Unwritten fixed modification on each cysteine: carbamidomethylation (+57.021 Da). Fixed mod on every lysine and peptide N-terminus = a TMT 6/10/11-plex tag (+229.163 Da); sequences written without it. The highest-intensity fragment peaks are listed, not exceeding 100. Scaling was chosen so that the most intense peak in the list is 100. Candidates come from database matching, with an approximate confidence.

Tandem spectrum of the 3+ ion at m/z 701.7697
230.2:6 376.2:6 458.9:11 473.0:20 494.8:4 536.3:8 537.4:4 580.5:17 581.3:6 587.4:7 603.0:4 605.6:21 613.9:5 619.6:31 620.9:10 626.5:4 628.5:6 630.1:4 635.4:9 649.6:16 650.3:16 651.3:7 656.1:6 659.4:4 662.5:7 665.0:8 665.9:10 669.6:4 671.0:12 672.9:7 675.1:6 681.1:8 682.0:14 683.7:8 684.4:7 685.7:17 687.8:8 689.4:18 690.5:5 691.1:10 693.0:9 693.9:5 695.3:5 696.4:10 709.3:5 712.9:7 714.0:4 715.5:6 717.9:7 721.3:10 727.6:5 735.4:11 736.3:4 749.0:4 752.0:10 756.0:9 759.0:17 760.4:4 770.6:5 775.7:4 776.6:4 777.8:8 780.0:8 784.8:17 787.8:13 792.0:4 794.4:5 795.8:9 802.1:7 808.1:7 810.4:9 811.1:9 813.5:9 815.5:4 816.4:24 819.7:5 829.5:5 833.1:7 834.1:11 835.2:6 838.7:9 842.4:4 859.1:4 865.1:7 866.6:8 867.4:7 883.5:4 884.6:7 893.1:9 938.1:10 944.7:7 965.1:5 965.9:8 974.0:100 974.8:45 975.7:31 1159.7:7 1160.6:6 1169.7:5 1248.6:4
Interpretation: KKPPVCAVCK (confidence 0.99)
Mods: only the fixed ones
Molecular formula: C83[13C]16H171N19[15N]4O21S2
Share of listed intensity explained: 20%
Taxon: Homo sapiens
Observed mass: 2102.287 Da
Fragment ions: y1 (376.2), y2 (536.3), y3 (635.4), y5 (866.6), y8 (1159.7), y8++ (580.5), y9++ (759.0), b1 (587.4), b2 (944.7), b2++ (473.0), b5++ (619.6), b7++ (735.4), b8++ (784.8), y4-NH3 (689.4), y4-NH3 13C (690.5), y8 13C (1160.6)

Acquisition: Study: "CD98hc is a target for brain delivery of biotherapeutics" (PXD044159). Organism(s): Homo sapiens. Protease used: trypsin. Instrument and fragmentation method: Orbitrap Fusion, CID. Fragments were measured at unit resolution, so match them within 0.5 m/z.